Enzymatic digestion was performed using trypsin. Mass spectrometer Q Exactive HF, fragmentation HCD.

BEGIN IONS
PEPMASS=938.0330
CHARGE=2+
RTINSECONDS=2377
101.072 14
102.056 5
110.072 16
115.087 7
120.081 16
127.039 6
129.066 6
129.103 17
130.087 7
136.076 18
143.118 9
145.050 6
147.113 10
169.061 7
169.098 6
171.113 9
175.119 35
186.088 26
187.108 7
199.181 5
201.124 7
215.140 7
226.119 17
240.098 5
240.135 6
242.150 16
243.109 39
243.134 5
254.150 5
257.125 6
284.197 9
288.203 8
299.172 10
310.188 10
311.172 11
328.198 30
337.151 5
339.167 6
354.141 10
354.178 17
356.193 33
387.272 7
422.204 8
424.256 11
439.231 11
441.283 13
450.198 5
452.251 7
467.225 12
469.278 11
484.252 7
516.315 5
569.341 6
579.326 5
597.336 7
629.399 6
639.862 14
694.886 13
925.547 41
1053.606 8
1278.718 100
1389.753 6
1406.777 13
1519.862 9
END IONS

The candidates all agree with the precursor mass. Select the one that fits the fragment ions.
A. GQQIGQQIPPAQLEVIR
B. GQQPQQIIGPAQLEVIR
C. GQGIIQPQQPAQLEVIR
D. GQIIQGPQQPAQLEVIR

GQGIIQPQQPAQLEVIR, choice C. Count the b and y ions that match: 8 for A, 7 for B, 16 for C and 12 for D.

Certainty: confident, 99%
Annotated peaks:
* 101.072 = Q immonium
* 102.056 = E immonium
* 143.118 = internal-GI-CO
* 169.061 = b2-NH3
* 169.098 = internal-PA
* 171.113 = internal-GI
* 175.119 = y1
* 186.088 = b2
* 215.140 = internal-LE-CO
* 226.119 = internal-QP
* 242.150 = internal-IQ
* 243.109 = b3
* 243.134 = internal-LE
* 257.125 = internal-QQ
* 284.197 = internal-GII
* 288.203 = y2
* 299.172 = internal-QGI
* 328.198 = a4
* 339.167 = b4-NH3
* 354.178 = internal-QPQ
* 356.193 = b4
* 387.272 = y3
* 441.283 = a5
* 452.251 = b5-NH3
* 469.278 = b5
* 516.315 = y4
* 569.341 = a6
* 579.326 = b6-H2O
* 597.336 = b6
* 629.399 = y5
* 639.862 = y11²⁺
* 694.886 = y12-H2O²⁺
* 925.547 = y8
* 1053.606 = y9
* 1278.718 = y11
* 1389.753 = y12-NH3
* 1406.777 = y12
* 1519.862 = y13